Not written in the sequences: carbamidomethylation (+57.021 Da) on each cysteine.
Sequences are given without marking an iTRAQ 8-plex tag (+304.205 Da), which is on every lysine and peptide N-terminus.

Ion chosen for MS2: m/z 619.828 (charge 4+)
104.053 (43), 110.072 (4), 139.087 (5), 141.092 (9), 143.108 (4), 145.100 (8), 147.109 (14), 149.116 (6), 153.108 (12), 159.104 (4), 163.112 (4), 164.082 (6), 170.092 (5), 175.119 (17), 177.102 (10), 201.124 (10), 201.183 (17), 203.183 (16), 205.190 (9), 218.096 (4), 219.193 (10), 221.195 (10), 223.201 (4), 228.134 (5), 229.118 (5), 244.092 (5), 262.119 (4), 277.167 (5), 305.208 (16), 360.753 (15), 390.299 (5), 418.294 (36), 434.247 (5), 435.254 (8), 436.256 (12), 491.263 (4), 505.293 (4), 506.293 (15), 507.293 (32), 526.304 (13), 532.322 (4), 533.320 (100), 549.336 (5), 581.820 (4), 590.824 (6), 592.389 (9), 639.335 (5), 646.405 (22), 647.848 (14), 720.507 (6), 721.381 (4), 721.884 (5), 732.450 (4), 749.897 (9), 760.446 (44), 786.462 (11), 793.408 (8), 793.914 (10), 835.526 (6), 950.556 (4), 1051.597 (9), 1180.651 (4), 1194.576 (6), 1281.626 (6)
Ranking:
* IDINMSGFNETDDLKR (99%)
Modifications: only the fixed ones; Theoretical neutral mass: 2475.2889 Da; Matched intensity: 58%; Backbone bonds with an ion: 14 of 15; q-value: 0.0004; Protein match: Plastin-3 (PLS3, A0A452F6N4); Protein positions: 330-345; Precursor neutral mass: 2475.283 Da; Residues the ladder does not order: L14-K15
Fragment matches: 175.12 = y1, 720.51 = y3, 360.75 = y3(2+), 835.53 = y4, 950.56 = y5, 1051.60 = y6, 526.30 = y6(2+), 1180.65 = y7, 590.82 = y7(2+), 647.85 = y8(2+), 721.38 = y9(2+), 749.90 = y10(2+), 793.41 = y11(2+), 418.29 = b1, 533.32 = b2, 646.41 = b3, 760.45 = b4, 581.82 = y7-H2O(2+), 639.34 = y8-NH3(2+), 390.30 = a1, 732.45 = a4, 201.12 = DI-CO internal, 228.13 = IN internal, 229.12 = DI internal, 244.09 = NE internal, 262.12 = FN internal, 104.05 = M immonium, 721.88 = y9(2+) iso1, 793.91 = y11(2+) iso1

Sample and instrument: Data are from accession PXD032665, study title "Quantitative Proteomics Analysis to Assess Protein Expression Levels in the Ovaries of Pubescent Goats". The sample material stems from Capra hircus. Sample details: strain: Anhui white goat; material: ovary; itraq mix: prepubertal and pubertal ovaries. The enzyme used for digestion was trypsin. Instrument = Q Exactive HF.